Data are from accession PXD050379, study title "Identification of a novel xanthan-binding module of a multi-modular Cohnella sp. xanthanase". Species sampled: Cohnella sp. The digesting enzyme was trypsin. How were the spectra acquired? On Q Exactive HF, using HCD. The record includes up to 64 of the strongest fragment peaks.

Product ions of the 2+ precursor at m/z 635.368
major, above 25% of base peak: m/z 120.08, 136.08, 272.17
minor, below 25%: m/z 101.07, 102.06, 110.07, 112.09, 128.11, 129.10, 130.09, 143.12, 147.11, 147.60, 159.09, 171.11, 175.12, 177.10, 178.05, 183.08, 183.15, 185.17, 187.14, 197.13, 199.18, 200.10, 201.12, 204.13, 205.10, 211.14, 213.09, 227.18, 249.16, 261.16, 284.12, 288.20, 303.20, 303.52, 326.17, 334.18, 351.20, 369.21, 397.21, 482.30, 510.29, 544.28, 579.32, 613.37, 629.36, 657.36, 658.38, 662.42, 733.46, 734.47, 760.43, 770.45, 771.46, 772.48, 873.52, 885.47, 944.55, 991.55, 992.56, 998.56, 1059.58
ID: LPDALFIIDPR
Estimated probability: 0.98
Mods: none
Molecular formula: C60H96N14O16
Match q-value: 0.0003
Neutral mass: 1268.721 Da
Peak annotations: 175.12 y1, 272.17 y2, 613.37 y5, 760.43 y6, 873.52 y7, 944.55 y8, 1059.58 y9, 211.14 b2, 326.17 b3, 397.21 b4, 510.29 b5, 657.36 b6, 770.45 b7, 998.56 b9, 183.15 a2, 369.21 a4, 482.30 a5, 629.36 a6, 199.18 internal II-CO, 213.09 internal PD, 227.18 internal II, 261.16 internal LF, 284.12 internal PDA, 544.28 internal PDALF, 112.09 Imm-R-NH3, 120.08 Imm-F